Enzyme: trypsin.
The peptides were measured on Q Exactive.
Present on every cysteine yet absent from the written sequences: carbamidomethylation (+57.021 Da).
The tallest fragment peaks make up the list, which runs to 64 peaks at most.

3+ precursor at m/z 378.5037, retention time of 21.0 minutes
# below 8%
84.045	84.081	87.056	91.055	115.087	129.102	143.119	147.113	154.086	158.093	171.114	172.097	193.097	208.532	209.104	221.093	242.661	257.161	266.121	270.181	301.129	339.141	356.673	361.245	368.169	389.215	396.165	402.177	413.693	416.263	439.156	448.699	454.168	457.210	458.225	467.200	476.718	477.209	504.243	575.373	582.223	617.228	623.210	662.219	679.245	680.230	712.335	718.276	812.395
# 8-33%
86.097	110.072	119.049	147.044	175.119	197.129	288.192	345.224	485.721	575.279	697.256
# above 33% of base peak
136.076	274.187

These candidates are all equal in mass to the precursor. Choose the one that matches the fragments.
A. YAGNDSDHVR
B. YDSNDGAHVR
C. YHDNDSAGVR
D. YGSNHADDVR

D, sequence YGSNHADDVR.

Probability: 99%
Annotated peaks: y1 175.119 | y2 274.187 | y3 389.215 | y4 504.243 | y5 575.279 | y6 712.335 | y6^2 356.673 | y7^2 413.693 | y8^2 457.210 | y9^2 485.721 | b2 221.093 | y1-NH3 158.093 | y2-NH3 257.161 | y8-NH3^2 448.699 | y9-H2O^2 476.718 | y9-NH3^2 477.209 | a2 193.097 | internal HA 209.104 | internal SNH 339.141 | internal GSNH 396.165 | internal HADD 439.156 | imm N 87.056 | imm H 110.072 | imm Y 136.076
Further peaks fit a co-eluting peptide: TYHSNDAAVR [z=3] - y3 345.224 | b3 402.177 | y4 416.263 | b6 718.276